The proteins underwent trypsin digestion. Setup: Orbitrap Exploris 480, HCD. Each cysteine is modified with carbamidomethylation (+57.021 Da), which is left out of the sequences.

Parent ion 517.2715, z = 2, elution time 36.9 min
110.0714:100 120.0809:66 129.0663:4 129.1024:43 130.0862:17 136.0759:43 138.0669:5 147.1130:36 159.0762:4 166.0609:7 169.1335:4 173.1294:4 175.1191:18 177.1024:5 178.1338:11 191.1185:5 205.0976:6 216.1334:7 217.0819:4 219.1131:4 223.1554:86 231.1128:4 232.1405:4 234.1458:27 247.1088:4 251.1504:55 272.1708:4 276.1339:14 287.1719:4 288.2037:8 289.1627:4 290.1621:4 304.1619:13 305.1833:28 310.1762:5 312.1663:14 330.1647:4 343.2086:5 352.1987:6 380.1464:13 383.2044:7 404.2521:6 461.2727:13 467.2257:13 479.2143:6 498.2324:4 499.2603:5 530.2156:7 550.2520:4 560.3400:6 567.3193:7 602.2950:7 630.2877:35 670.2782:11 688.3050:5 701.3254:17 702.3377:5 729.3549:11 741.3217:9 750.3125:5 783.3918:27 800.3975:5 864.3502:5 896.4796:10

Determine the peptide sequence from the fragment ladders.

The 2+ precursor ion, m/z 517.2715, has neutral mass 1032.528 Da.

y series, read from the C-terminus, beginning at water plus a proton (19.018):
y1 147.1130: +128.0952 = K
y2 234.1458: +87.0328 = S
y3 305.1833: +71.0375 = A
y4 404.2521: +99.0688 = V
y5 567.3193: +163.0672 = Y
y7 783.3918: +216.0725 = possibly D + T, or E + S (order not shown)
y8 896.4796: +113.0878 = L/I
What is left from the last y ion to MH+: 137.06 = H

b series (read from the N-terminus; start 1.007, a proton):
b2 251.1504: +250.1431 = possibly H + L/I (order not shown)
b3 352.1987: +101.0483 = T
b4 467.2257: +115.0270 = D
b5 630.2877: +163.0620 = Y
b6 729.3549: +99.0672 = V
b7 800.3975: +71.0426 = A
Last b ion to MH+ minus water: 215.13 = possibly K + S (order not shown)

The matched peptide reads HITDYVASK and has a calculated mass of 1032.524 Da. Telling L from I takes more than these masses.

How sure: 99%
Fragment annotation: 110.0714 is immonium H, 223.1554 is a2, 251.1504 is b2, 136.0759 is immonium Y, 129.1024 is y1-H2O, 147.1130 is y1, 630.2877 is b5, 305.1833 is y3, 234.1458 is y2, 783.3918 is y7, 130.0862 is y1-NH3, 380.1464 is int(TDY), 467.2257 is b4, 729.3549 is b6, 896.4796 is y8, 216.1334 is y2-H2O, 602.2950 is a5, 567.3193 is y5, 404.2521 is y4, 352.1987 is b3, 479.2143 is int(TDYV), 800.3975 is b7, 330.1647 is int(ITD), 217.0819 is int(TD), 287.1719 is y3-H2O, 159.0762 is int(AS)
Likely co-fragmented peptide: ERDEYGNEVGVSAK [z=3] - 461.2727 is y5, 560.3400 is y6, 750.3125 is b6, 864.3502 is b7